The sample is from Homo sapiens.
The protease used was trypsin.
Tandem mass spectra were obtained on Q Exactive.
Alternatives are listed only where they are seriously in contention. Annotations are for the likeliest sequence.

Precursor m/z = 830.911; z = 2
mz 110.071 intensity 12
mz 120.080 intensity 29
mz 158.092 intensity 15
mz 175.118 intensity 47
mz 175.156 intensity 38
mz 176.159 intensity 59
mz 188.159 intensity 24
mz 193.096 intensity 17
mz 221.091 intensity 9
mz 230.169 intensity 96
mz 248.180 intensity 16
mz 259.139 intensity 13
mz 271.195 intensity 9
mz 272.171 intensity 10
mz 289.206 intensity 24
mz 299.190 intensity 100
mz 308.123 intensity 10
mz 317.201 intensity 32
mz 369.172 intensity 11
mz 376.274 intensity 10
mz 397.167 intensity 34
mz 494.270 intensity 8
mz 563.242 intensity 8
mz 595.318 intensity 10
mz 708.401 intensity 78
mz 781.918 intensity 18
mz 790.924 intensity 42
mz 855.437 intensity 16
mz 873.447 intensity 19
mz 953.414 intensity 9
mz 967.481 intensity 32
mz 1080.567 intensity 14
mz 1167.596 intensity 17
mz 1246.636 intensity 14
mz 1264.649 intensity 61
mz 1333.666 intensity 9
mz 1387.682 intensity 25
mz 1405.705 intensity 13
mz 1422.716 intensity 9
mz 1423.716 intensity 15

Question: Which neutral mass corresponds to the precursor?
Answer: Multiplying (m/z − 1.00728) by 2 gives a neutral mass of 1659.807 Da.

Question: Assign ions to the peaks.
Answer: {"y1+": 175.118, "y4+": 494.270, "y5+": 595.318, "y6+": 708.401, "y9+": 967.481, "y10+": 1080.567, "y11+": 1167.596, "y12+": 1264.649, "b1+": 397.167, "b7+": 953.414, "y1-NH3+": 158.092, "y2-NH3+": 259.139, "y12-H2O+": 1246.636, "b3-H2O+": 563.242, "b7-H3PO4+": 855.437, "a1+": 369.172, "prec-H3PO4++": 781.918, "F immonium": 120.080, "whole tag": 230.169}

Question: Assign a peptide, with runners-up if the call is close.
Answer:
1. (tmt)-S(ph)PSLGSDLTFATR [99%]

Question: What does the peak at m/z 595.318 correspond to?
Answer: Identity of m/z 595.318: y5+ - the last 5 residues (TFATR), charge 1+.

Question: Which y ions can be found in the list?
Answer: y1, y4, y5, y6, y9, y10, y11 and y12.

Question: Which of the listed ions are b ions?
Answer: b1 and b7.